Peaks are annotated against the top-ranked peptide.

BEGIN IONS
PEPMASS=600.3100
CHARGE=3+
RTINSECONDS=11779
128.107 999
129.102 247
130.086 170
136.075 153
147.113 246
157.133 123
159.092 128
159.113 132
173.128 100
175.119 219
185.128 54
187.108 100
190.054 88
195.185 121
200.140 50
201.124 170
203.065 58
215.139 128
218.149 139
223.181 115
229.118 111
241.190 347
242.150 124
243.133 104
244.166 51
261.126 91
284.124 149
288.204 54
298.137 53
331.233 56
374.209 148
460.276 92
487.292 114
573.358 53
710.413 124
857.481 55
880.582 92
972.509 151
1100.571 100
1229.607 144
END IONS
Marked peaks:
- 147.113: y1 +K
- 218.149: y2 +A
- 331.233: y3 +I
- 460.276: y4 +E
- 573.358: y5 +L
- 710.413: y6 +H
- 857.481: y7 +F
- 972.509: y8 +D
- 1100.571: y9 +Q
- 1229.607: y10 +E
- 129.102: y1-H2O
- 130.086: y1-NH3
- 200.140: y2-H2O
- 201.124: y2-NH3
- 128.107: a1
- 241.190: a2
- 157.133: int(IA-CO)
- 159.113: int(SV-CO)
- 185.128: int(IA)
- 187.108: int(SV)
- 203.065: int(DS)
- 215.139: int(LE-CO)
- 229.118: int(LD)
- 243.133: int(LE)
Candidate: (ac)-LLDSVEQDFHLEIAK (firm)
Calculated monoisotopic mass: 1797.9149 Da
Matched intensity: 69%
Bond coverage: 10 of 14
Protein's organism: Homo sapiens

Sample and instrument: Sample organism: Homo sapiens. The study asks which proteins and pathways depend on ARID1A status in ovarian clear cell carcinoma cell lines. ARID1A wild-type OVCA429 cells with or without CRISPR knockout of ARID1A, and ARID1A-mutant OVISE cells with or without doxycycline-induced wild-type ARID1A expression, were compared by label-free proteomics in biological triplicates. For digestion, trypsin was used. Fragmentation mode: HCD.